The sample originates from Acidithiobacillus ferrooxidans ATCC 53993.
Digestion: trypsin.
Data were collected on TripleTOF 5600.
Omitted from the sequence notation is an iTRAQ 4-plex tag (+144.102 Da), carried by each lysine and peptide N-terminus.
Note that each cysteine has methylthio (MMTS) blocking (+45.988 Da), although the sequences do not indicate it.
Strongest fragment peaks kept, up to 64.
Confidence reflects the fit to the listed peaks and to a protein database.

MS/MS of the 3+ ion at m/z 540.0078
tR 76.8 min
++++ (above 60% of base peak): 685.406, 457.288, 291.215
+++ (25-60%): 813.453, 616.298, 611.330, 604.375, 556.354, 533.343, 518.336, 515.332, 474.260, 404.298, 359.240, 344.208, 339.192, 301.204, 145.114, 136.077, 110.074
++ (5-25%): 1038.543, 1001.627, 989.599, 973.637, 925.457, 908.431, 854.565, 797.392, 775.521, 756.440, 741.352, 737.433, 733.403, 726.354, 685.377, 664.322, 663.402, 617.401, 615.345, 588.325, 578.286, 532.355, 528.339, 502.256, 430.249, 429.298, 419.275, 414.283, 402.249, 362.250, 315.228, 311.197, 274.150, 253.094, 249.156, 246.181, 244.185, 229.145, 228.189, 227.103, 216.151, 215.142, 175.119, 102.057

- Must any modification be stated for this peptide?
  No modification to report.

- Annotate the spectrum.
  291.215 → y1
419.275 → y2
518.336 → y3
617.401 → y4
989.599 → y7
315.228 → b3++
854.565 → b5
1001.627 → b6
402.249 → y2-NH3
973.637 → a6

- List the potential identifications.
  VIKPQFVVQK
Confidence: 0.90
Next best: n/a
Probably co-isolated: AQLVEAGAEAEIK, 3+, precursor 539.64. Ions: y2 404.298, b3 457.288, b4 556.354, y4 604.375, b7 813.453